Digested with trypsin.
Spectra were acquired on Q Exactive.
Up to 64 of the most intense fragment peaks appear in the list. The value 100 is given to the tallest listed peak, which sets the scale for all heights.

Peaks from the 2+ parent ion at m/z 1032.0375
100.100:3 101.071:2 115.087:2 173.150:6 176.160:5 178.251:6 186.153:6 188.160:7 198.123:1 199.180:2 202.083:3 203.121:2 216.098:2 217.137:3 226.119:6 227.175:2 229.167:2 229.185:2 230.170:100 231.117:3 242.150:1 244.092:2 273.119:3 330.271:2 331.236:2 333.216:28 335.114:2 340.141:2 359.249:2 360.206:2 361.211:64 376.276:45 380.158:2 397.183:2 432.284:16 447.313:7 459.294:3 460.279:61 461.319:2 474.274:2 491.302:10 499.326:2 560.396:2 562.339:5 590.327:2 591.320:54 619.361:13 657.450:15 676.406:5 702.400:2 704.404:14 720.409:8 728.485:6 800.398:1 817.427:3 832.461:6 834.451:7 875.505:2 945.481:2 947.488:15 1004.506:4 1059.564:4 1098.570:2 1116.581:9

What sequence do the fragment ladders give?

Precursor m/z 1032.0375, charge 2+, neutral mass 2062.060 Da.

y series, read from the C-terminus, beginning at water plus a proton (19.018):
y1 376.276: +357.258 = K(+229.16)
y2 491.302: +115.026 = D
y3 562.339: +71.037 = A
y4 619.361: +57.022 = G
y5 720.409: +101.048 = T
y6 834.451: +114.042 = N
y8 1059.564: +225.113 = tentatively P + Q, order unknown
y9 1116.581: +57.017 = G
Interval from the last y ion to the full peptide (MH+): 946.49 = a stretch that the mass alone does not identify

Reading from the N-terminal end, the b series starts at a proton (1.007):
b1 361.211: +360.204 = M with the terminal +229.16
b2 460.279: +99.068 = V
b3 591.320: +131.041 = M
b4 704.404: +113.084 = L/I
b5 832.461: +128.057 = Q
b6 947.488: +115.027 = D
b7 1004.506: +57.018 = G

These singly charged ions give only part of the sequence: (+229.16)-MVMLQDG<225.113>NTGADK(+229.16). Leu and Ile weigh the same, so both are written L.

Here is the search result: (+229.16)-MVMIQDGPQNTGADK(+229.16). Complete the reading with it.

PQ weighs 225.111, for the gap of 225.113.
Total: 2062.059 Da calculated, 2062.060 Da from the precursor.

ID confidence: secure
What each peak is: [(101.071, "immonium Q"), (198.123, "PQ-CO internal"), (203.121, "VM-CO internal"), (216.098, "NT internal"), (226.119, "PQ internal"), (230.170, "intact tag"), (231.117, "VM internal"), (242.150, "IQ internal"), (244.092, "QD internal"), (273.119, "NTG internal"), (333.216, "a1"), (359.249, "y1-NH3"), (361.211, "b1"), (376.276, "y1"), (397.183, "GPQN internal"), (432.284, "a2"), (460.279, "b2"), (474.274, "y2-NH3"), (491.302, "y2"), (562.339, "y3"), (591.320, "b3"), (619.361, "y4"), (676.406, "a4"), (702.400, "y5-H2O"), (704.404, "b4"), (720.409, "y5"), (817.427, "y6-NH3"), (832.461, "b5"), (834.451, "y6"), (945.481, "y7-NH3"), (947.488, "b6"), (1004.506, "b7"), (1059.564, "y8"), (1098.570, "y9-H2O"), (1116.581, "y9")]